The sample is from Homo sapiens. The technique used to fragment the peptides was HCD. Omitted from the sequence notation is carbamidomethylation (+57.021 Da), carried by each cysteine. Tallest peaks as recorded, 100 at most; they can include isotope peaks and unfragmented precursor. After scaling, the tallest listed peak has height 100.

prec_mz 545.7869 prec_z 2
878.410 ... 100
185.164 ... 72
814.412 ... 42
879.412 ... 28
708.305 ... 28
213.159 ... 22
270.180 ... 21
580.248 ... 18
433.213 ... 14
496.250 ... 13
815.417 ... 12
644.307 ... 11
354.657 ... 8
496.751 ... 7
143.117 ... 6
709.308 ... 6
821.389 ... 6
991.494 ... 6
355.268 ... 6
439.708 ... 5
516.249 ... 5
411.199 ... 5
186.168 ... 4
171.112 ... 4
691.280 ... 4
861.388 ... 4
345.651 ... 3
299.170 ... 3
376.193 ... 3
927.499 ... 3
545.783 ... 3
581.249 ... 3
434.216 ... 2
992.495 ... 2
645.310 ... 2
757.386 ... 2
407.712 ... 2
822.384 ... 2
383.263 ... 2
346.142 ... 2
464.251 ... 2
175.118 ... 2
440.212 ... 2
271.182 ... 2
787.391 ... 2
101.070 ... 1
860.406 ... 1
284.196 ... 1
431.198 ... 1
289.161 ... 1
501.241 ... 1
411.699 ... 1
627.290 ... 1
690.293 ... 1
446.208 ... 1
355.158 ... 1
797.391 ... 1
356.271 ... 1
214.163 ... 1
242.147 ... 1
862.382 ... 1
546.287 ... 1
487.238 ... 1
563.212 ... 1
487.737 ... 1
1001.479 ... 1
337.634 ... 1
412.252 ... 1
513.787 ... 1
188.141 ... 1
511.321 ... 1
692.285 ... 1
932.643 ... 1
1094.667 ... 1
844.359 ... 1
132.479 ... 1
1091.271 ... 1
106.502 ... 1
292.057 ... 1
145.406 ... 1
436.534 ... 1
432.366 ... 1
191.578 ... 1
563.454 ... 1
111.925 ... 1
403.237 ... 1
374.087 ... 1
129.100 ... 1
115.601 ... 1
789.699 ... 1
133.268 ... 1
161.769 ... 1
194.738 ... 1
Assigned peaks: 175.12 is y(1), 289.16 is y(2), 376.19 is y(3), 433.21 is y(4), 580.25 is y(5), 708.31 is y(6), 354.66 is y(6)^2, 821.39 is y(7), 411.20 is y(7)^2, 878.41 is y(8), 439.71 is y(8)^2, 991.49 is y(9), 496.25 is y(9)^2, 213.16 is b(2), 270.18 is b(3), 383.26 is b(4), 511.32 is b(5), 516.25 is y(5)-64, 644.31 is y(6)-64, 690.29 is y(6)-18, 691.28 is y(6)-17, 345.65 is y(6)-18^2, 346.14 is y(6)-17^2, 757.39 is y(7)-64, 814.41 is y(8)-64, 860.41 is y(8)-18, 861.39 is y(8)-17, 407.71 is y(8)-64^2, 431.20 is y(8)-17^2, 927.50 is y(9)-64, 464.25 is y(9)-64^2, 185.16 is a(2), 355.27 is a(4), 513.79 is prec-64^2, 545.78 is prec^2, 143.12 is internal IG-28, 171.11 is internal IG, 242.15 is internal LQ, 284.20 is internal IGL, 299.17 is internal GLQ, 412.25 is internal IGLQ, 446.21 is internal GLQM[Oxidation], 101.07 is immonium Q, 186.17 is a(2) iso1, 214.16 is b(2) iso1, 271.18 is b(3) iso1, 355.16 is y(6)^2 iso1, 356.27 is a(4) iso1, 411.70 is y(7)^2 iso1, 434.22 is y(4) iso1, 440.21 is y(8)^2 iso1, 496.75 is y(9)^2 iso1, 546.29 is prec^2 iso1, 581.25 is y(5) iso1, 645.31 is y(6)-64 iso1, 692.29 is y(6)-17 iso1, 709.31 is y(6) iso1, 815.42 is y(8)-64 iso1, 879.41 is y(8) iso1, 992.50 is y(9) iso1
Peptide: VIGLQM[Oxidation]GSNR
Chance of being right: 99%
PTMs: oxidation on M6
Elemental formula: C44H79N15O15S
Share of listed intensity explained: 95%
Bond coverage: 9 of 9
Protein: Transgelin (TAGLN, Q01995)
Location: 174-183
Species: Homo sapiens
Precursor neutral mass: 1089.559 Da